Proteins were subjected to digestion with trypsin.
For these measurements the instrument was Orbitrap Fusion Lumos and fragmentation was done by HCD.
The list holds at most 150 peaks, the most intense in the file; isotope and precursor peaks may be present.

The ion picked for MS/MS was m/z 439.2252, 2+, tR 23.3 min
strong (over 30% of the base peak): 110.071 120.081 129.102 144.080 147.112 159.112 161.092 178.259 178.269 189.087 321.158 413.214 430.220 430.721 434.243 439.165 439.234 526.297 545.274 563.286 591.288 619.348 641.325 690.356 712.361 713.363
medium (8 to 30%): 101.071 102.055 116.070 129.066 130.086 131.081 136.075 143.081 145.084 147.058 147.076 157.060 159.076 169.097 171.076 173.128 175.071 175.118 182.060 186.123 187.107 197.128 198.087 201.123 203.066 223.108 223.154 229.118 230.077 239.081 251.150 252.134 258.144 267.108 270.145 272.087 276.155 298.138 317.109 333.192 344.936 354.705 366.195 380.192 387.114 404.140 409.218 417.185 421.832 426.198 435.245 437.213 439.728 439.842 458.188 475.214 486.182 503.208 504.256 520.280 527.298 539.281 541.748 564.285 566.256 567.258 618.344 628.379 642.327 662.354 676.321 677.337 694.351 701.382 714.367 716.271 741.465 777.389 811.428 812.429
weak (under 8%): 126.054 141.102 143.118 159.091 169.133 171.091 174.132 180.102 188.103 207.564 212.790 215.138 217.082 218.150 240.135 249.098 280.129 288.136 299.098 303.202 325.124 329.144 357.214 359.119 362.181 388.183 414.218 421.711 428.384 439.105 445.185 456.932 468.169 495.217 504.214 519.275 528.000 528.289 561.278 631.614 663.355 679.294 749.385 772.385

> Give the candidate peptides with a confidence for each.
QSVELC[+71.0371]K
Estimated confidence: highly likely

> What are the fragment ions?
- 101.071: a1
- 102.055: E immonium
- 129.102: y1-H2O
- 130.086: y1-NH3
- 147.112: y1
- 188.103: a2
- 198.087: b2-H2O
- 298.138: b3-NH3
- 321.158: y2
- 426.198: b4-H2O
- 430.220: prec-H2O++
- 430.721: prec-H2O++ 13C
- 434.243: y3
- 435.245: y3 13C
- 539.281: b5-H2O
- 545.274: y4-H2O
- 563.286: y4
- 564.285: y4 13C
- 662.354: y5
- 663.355: y5 13C
- 749.385: y6

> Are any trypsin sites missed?
There are none.

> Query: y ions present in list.
y1, y2, y3, y4, y5 and y6.